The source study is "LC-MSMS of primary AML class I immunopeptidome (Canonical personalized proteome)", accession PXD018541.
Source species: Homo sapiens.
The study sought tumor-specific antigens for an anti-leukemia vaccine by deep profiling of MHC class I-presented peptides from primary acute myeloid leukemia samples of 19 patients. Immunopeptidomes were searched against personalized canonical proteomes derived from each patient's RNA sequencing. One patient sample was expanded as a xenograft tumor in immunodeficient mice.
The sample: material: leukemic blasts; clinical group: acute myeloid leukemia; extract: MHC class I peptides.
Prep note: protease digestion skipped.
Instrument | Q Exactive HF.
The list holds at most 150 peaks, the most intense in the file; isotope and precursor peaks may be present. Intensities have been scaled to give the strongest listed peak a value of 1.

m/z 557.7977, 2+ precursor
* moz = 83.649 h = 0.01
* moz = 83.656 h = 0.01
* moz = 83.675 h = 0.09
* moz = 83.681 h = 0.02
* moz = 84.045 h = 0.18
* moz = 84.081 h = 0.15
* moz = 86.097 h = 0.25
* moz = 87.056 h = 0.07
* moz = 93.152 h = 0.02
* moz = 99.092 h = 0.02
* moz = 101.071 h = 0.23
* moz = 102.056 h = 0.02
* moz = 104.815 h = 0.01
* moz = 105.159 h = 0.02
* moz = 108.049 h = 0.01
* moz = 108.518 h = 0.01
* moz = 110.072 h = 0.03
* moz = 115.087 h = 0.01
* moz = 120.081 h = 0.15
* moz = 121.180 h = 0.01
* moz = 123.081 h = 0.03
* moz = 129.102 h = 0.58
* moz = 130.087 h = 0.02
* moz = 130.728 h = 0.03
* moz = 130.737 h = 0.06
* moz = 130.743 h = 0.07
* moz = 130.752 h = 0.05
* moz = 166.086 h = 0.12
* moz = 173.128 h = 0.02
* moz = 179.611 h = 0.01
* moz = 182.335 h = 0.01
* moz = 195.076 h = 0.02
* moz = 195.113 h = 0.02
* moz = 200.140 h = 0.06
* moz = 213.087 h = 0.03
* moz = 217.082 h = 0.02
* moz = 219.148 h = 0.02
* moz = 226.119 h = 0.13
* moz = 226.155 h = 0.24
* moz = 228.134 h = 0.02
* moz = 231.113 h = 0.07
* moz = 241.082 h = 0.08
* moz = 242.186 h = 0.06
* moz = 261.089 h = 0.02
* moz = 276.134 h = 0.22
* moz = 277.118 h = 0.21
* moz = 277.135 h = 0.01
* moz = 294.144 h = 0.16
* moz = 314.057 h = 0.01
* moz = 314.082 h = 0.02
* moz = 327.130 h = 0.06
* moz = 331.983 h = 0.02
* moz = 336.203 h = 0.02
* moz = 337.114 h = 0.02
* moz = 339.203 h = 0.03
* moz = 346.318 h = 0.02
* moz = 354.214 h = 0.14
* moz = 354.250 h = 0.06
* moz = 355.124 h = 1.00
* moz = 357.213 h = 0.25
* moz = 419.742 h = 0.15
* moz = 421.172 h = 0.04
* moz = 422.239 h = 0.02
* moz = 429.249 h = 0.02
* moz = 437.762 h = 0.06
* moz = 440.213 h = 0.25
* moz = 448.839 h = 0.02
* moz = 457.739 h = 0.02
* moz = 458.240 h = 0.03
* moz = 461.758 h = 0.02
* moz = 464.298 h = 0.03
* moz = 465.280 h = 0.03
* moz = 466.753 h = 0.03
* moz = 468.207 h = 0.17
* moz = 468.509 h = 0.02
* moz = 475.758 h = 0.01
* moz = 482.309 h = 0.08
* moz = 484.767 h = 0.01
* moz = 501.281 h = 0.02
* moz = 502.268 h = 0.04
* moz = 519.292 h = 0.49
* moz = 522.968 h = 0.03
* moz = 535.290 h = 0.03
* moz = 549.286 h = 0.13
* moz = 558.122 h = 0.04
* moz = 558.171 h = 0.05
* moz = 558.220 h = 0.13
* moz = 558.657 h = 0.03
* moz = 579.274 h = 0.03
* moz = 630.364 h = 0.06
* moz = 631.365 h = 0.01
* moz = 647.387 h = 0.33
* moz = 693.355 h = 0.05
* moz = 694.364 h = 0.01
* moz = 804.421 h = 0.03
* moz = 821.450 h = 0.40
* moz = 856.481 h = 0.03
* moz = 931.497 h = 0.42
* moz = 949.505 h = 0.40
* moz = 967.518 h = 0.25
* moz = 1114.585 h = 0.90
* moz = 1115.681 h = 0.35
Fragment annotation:
166.086	y1 +F
294.144	y2 +Q
422.239	y3 +K
519.292	y4 +P
647.387	y5 +K
437.762	y7^2+ +NL
241.082	b2 +[Gln->pyro-Glu]-QE
355.124	b3 +N
468.207	b4 +L
693.355	b6 +KP
821.450	b7 +K
949.505	b8 +Q
276.134	y2-H2O
277.118	y2-NH3
501.281	y4-H2O
502.268	y4-NH3
630.364	y5-NH3
429.249	y7-NH3^2+
337.114	b3-H2O
579.274	b5-NH3
804.421	b7-NH3
931.497	b8-H2O
84.045	a1
213.087	a2
327.130	a3
440.213	a4
549.286	precursor-NH3^2+
1114.585	precursor
200.140	NL-CO internal
226.155	KP internal
228.134	NL internal
242.186	LK internal
354.214	PKQ internal
354.250	KPK internal
482.309	KPKQ internal
84.081	K-NH3 immonium
86.097	L/I immonium
87.056	N immonium
101.071	Q immonium
102.056	E immonium
120.081	F immonium
277.135	y2-H2O M+1
631.365	y5-NH3 M+1
694.364	b6 M+1
Sequences that fit:
1. [Gln->pyro-Glu]-QENLKPKQF | 99%
Modified residues: cyclisation to pyroglutamate on the N-terminus
Theoretical neutral mass: 1113.5819 Da
Bond coverage: 7 of 8
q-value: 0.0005
From protein: Protein-tyrosine kinase 2-beta (PTK2B, Q14289)
Protein's organism: Homo sapiens
Neutral mass: 1113.581 Da